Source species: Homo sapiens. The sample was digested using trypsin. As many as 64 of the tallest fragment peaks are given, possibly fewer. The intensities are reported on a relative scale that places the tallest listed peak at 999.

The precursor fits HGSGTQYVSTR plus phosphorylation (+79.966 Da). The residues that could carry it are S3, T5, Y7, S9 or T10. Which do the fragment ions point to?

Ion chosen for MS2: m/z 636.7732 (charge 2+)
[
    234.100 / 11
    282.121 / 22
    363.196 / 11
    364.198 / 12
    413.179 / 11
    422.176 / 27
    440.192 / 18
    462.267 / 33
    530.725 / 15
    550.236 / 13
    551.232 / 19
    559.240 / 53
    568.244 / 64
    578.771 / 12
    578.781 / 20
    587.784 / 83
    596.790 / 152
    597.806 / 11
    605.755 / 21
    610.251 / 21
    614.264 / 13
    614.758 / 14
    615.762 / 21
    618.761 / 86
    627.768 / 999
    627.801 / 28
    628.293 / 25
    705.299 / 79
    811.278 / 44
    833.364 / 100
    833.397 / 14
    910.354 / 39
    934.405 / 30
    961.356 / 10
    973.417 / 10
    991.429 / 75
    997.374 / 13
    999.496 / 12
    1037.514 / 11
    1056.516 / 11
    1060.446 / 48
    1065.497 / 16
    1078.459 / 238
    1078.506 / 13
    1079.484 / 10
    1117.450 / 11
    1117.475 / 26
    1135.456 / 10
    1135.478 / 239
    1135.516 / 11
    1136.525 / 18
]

A fit to b5 at 440.192, y5 at 705.299 and y6 at 833.364 is obtained with Y7 and not with T5. The modification must be on Y7, not on S9, to fit y4 at 462.267, b7 at 811.278 and b8 at 910.354. Ion(s) y4 at 462.267, b7 at 811.278 and b8 at 910.354: match for Y7, no match for T10. The location is Y7: HGSGTQY[+79.9663]VSTR.

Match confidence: very high
Ion assignments:
282.12,b3
363.20,y3
422.18,b5-H2O
440.19,b5
462.27,y4
530.73,y9-H2O++
550.24,b6-H2O
551.23,b6-NH3
559.24,y10-H2O++
568.24,b6
587.78,prec-H3PO4++
627.77,prec-H2O++
705.30,y5
811.28,b7
833.36,y6
910.35,b8
934.41,y7
973.42,y8-H2O
991.43,y8
997.37,b9
1060.45,y9-H2O
1078.46,y9
1117.48,y10-H2O
1135.48,y10